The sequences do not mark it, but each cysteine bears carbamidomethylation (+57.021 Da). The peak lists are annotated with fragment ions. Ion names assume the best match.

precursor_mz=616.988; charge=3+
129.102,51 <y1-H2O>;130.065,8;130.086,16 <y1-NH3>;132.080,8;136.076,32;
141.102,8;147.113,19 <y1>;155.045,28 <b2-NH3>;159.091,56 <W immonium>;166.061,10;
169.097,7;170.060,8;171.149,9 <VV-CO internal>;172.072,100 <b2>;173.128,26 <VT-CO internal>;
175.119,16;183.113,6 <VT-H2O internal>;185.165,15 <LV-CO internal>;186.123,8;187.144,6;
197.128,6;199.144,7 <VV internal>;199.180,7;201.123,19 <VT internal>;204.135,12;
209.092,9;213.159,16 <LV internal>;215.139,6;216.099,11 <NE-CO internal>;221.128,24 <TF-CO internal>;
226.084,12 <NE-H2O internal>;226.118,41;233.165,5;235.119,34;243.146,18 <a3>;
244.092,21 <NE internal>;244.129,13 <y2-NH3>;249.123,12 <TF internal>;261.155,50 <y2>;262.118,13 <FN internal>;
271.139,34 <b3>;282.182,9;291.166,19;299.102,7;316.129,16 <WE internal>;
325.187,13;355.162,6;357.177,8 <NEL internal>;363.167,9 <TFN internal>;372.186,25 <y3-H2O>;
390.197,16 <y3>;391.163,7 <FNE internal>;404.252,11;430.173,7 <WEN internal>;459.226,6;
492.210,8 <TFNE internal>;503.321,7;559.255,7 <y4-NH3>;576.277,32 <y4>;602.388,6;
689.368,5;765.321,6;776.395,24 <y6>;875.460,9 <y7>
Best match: GNVVTFNELVSIWENK [0.99]
PTMs: none
Formula: C84H129N21O26
Cleavages seen: 8 of 15

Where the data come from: Enzyme: trypsin. Fragmentation was carried out by HCD.